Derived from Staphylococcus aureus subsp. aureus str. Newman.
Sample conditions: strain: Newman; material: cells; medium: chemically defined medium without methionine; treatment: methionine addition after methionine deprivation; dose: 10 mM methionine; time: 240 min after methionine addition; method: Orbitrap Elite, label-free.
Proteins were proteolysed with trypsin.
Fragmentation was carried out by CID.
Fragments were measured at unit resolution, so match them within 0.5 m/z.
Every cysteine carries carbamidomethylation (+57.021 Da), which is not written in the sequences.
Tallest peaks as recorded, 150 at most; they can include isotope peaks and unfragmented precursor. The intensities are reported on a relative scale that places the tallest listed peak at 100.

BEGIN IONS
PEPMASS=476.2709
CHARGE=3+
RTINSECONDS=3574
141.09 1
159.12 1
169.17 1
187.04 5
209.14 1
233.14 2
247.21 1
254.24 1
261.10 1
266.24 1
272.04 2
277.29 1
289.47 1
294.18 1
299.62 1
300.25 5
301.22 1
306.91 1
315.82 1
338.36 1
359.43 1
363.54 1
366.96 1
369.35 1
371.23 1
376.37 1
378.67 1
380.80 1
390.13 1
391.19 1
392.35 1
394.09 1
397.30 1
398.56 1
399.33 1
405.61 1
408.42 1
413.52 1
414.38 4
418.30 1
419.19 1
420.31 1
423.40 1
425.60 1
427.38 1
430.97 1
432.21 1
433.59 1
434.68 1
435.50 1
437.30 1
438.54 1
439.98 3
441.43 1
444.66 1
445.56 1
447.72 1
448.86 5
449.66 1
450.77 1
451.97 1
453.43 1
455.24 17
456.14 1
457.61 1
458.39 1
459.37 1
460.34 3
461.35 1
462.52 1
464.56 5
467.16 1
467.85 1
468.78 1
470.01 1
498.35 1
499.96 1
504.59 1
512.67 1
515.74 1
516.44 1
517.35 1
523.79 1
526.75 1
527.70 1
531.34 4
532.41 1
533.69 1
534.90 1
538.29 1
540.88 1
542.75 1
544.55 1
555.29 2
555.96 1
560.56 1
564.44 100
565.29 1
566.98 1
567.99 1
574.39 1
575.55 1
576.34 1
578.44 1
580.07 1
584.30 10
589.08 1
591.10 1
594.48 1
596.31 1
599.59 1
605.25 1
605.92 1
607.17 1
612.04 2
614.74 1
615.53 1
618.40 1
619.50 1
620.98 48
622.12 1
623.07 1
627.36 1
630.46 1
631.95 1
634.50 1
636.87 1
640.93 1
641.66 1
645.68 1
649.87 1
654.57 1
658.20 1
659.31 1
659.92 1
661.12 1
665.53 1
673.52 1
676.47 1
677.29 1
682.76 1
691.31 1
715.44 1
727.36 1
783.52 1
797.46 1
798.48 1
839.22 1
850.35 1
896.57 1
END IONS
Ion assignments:
460.34	y4
531.34	y5
564.44	y10^2
620.98	y11^2
414.38	y11^3
187.04	b2
300.25	b3
448.86	b8^2
584.30	b11^2
439.98	b8-H2O^2
461.35	y4+i
532.41	y5+i
Candidate: GEIPREDVATVLK
Confidence in the match: low, 45%
Alternative assignments: GEIPREDVATVIK (low, 45%)
The sequence fits with Ile and with Leu.